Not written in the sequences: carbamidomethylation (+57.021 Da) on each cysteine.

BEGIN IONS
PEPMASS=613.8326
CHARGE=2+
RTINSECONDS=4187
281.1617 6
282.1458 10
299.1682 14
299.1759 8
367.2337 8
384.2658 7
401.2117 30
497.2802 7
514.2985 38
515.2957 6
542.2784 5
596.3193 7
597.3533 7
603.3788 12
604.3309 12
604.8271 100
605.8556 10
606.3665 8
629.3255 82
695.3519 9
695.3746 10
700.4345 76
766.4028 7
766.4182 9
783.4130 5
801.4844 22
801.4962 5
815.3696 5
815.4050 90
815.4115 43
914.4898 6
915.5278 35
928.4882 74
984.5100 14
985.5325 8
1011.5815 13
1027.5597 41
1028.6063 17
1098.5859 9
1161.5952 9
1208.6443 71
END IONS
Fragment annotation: y3 +PER = 401.2117; y4 +L = 514.2985; y5 +D = 629.3255; y6 +W = 815.4050; y7 +L = 928.4882; y8 +V = 1027.5597; y9 +A = 1098.5859; b3 +QAV = 299.1682; b3-H2O = 281.1617; b3-NH3 = 282.1458; b6-H2O = 695.3519; precursor-H2O^2 = 604.8271
Sequence: QAVLWDLPER - firm
PTMs: none | Chemical formula: C56H87N15O16 | Theoretical neutral mass: 1225.6455 Da | Precursor mass error: +4.2 ppm | Intensity explained: 53% | Backbone bonds with an ion: 7 of 9 | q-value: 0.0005 | Neutral mass: 1225.651 Da | Residues the ladder does not order: P8-R10

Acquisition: The sample was digested using trypsin. The spectra were recorded on timsTOF HT.